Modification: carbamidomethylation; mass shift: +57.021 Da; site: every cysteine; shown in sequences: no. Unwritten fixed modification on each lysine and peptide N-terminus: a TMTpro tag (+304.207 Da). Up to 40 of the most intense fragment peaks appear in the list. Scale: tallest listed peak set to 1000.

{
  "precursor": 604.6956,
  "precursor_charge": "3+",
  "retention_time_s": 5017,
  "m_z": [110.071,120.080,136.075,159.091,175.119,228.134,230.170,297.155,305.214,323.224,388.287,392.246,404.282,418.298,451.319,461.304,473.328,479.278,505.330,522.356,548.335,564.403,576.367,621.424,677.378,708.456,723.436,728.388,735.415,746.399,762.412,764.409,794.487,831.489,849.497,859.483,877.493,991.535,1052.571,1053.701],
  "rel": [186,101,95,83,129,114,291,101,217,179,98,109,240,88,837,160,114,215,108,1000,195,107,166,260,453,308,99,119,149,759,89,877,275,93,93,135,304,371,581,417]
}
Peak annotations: y1 +K = 451.319 | y2 +A = 522.356 | y3 +V = 621.424 | y4 +S = 708.456 | b1 +V = 404.282 | b2 +G = 461.304 | b3 +S = 548.335 | b4 +E = 677.378 | b5 +S = 764.409 | b6 +L = 877.493 | b7 +N = 991.535 | y2-NH3 = 505.330 | b5-H2O = 746.399 | b6-H2O = 859.483 | a6 = 849.497 | int(LN) = 228.134 | whole tag = 305.214
Peptide call: VGSESLNLSVAK [confident, 99%]
Precursor error: +0.0 ppm | Explained intensity: 62% | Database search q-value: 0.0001 | From protein: DNA-directed RNA polymerase I subunit RPA49 (Polr1e, Q8K202) | Protein positions: 222-233 | Order not fixed by the main ion series: none

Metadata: The sample material stems from Mus musculus. Recorded for this sample: material: chondrocytes; extract: total protein (unenriched); fraction: 10. Peptides were generated by digestion with trypsin. Run on Orbitrap Fusion Lumos.